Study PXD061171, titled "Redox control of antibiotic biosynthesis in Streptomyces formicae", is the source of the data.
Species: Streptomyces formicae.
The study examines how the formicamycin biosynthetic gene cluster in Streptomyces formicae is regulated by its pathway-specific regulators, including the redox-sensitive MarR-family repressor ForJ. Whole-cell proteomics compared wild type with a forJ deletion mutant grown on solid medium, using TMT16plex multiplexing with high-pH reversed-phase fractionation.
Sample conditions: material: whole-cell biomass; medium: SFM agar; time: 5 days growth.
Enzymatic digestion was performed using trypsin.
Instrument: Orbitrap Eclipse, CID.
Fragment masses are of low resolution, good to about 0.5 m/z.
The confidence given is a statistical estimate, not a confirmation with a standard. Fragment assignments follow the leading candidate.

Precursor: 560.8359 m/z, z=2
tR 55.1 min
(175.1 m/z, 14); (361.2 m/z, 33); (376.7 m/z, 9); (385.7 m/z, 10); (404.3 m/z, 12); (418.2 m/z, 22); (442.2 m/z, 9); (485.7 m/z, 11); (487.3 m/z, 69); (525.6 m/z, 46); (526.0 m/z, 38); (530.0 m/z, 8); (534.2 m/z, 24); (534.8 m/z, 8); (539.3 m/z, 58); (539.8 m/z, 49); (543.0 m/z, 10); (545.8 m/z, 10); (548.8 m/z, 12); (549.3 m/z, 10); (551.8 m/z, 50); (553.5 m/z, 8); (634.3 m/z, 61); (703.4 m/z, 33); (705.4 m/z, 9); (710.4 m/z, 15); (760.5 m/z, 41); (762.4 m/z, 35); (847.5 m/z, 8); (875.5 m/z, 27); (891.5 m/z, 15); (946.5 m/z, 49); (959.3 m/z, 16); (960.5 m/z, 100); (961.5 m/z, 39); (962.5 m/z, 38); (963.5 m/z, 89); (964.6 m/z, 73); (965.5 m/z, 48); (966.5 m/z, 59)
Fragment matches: y1 = 175.1 | b1 = 418.2 | y5 = 487.3 | precursor-H2O^2 = 551.8 | b3 = 634.3 | y7 = 703.4 | b4 = 705.4 | b5 = 762.4 | a6 = 847.5 | b6 = 875.5 | b7 = 946.5
Potential peptides:
1. [TMTpro]-LSEAGLAR: 0.99
Modifications: a TMTpro tag on the N-terminus; Molecular formula: C42[13C]7H86N12[15N]2O15; Theoretical neutral mass: 1119.6573 Da; Matched intensity: 29%; Bonds covered: 6 of 7; Observed mass: 1119.657 Da; Residues the ladder does not order: S2-E3